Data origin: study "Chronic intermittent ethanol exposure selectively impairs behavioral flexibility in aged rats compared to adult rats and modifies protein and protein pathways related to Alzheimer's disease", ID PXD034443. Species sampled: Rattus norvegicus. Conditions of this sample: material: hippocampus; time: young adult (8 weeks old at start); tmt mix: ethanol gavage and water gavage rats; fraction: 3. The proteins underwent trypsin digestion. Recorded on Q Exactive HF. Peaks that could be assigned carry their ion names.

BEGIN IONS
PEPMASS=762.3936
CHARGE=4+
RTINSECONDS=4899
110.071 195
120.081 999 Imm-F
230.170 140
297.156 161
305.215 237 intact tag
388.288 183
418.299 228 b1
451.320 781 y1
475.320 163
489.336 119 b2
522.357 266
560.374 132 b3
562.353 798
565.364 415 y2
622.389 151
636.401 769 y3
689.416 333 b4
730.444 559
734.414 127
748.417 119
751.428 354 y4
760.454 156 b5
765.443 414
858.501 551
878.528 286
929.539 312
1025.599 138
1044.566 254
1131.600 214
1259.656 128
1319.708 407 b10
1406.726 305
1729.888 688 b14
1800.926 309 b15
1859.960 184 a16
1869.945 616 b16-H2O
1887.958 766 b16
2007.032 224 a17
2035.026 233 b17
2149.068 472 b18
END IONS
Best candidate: (tmtpro)-LAAEAGNMTRPPTDASFNFDANK(tmtpro) [confident]
Elemental formula: C120[13C]14H210N32[15N]4O42S
Share of listed intensity explained: 61%
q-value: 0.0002